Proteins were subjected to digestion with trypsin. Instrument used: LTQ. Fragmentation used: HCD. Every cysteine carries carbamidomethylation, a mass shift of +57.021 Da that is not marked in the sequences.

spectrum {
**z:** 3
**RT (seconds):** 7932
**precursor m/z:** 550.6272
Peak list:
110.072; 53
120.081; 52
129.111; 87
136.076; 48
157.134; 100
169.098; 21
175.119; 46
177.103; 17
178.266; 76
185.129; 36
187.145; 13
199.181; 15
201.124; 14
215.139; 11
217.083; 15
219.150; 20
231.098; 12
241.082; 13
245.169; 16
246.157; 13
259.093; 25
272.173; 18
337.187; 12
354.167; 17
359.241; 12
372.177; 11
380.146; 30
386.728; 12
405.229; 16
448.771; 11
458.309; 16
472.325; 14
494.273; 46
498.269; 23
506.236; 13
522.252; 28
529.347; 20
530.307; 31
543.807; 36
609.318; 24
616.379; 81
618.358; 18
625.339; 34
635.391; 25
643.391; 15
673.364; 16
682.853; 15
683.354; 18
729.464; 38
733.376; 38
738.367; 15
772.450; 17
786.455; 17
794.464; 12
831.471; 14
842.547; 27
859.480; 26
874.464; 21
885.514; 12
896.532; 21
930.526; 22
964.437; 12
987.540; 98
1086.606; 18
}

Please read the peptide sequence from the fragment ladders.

A precursor at m/z 550.6272 with charge 3+ means a neutral mass of 1648.860 Da.

y ions: C-terminus first, starting mass water plus a proton (19.018):
y1 175.119: +156.101 = R
y2 246.157: +71.038 = A
y3 359.241: +113.084 = L/I
y4 472.325: +113.084 = L/I
y5 635.391: +163.066 = Y
y6 772.450: +137.059 = H
y7 859.480: +87.030 = S
y8 930.526: +71.046 = A
y9 987.540: +57.014 = G
y10 1086.606: +99.066 = V
Gap between the last y ion and the whole peptide (MH+): 563.26 = a gap, not read here

From these steps alone: [563.26]VGASHYLLAR. I and L are not distinguished.

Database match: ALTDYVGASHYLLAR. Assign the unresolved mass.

563.26 = ALTDY (calculated 563.259)
Whole peptide: calculated 1648.857 Da, measured 1648.860.

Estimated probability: 0.99
Peak assignments: 157.134: a2; 987.540: y9; 110.072: immonium H; 136.076: immonium Y; 494.273: y9^2; 175.119: y1; 733.376: y13^2; 185.129: b2; 543.807: y10^2; 625.339: y11^2; 380.146: internal-TDY; 859.480: y7; 635.391: y5; 930.526: y8; 683.354: y12^2 13C; 618.358: y5-NH3; 1086.606: y10; 772.450: y6; 682.853: y12^2; 217.083: internal-TD; 472.325: y4; 187.145: internal-LT-CO; 246.157: y2; 359.241: y3; 386.728: y6^2; 215.139: internal-LT